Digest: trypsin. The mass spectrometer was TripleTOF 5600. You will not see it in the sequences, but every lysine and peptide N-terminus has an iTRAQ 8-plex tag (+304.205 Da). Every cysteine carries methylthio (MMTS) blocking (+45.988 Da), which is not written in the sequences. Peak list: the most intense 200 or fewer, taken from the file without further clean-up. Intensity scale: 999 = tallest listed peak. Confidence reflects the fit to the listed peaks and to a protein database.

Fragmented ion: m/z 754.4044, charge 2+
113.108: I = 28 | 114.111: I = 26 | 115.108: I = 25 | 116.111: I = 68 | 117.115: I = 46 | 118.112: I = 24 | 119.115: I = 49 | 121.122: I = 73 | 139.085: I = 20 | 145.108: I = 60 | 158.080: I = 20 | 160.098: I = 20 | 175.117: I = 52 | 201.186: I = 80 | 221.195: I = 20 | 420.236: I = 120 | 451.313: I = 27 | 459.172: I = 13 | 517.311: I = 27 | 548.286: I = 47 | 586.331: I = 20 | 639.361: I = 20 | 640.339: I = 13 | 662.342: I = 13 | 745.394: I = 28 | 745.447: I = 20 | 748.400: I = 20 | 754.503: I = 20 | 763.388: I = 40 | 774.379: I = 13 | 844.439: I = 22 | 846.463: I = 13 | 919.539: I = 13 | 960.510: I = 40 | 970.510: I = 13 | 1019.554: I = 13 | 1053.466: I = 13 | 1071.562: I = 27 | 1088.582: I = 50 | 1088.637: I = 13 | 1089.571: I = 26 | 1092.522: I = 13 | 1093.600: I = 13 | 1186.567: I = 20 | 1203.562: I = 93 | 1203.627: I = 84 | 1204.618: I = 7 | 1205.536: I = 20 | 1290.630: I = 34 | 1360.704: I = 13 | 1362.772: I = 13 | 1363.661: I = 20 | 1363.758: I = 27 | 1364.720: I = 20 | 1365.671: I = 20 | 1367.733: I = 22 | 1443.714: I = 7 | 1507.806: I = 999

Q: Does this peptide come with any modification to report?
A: No, nothing to report.

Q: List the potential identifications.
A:
* DQNTVETLQR (0.99)

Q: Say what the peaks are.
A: 113.11 reporter, 114.11 reporter, 115.11 reporter, 116.11 reporter, 117.12 reporter, 118.11 reporter, 119.12 reporter, 121.12 reporter, 175.12 y1, 420.24 b1, 517.31 y4, 662.34 b3, 745.39 prec-H2O++, 763.39 b4, 844.44 b5-H2O, 846.46 y7, 960.51 y8, 1071.56 y9-NH3, 1088.58 y9, 1507.81 prec

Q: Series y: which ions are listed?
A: y1, y4, y7, y8 and y9.

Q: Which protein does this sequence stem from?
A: Spectrin beta chain, non-erythrocytic 1 (SPTBN1, Q01082), residues 1835 to 1844.

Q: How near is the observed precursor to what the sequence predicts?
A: That is an error of -0.2 ppm, since the calculated m/z is 754.4045.

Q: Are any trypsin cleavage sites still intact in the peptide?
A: Missed sites: 0.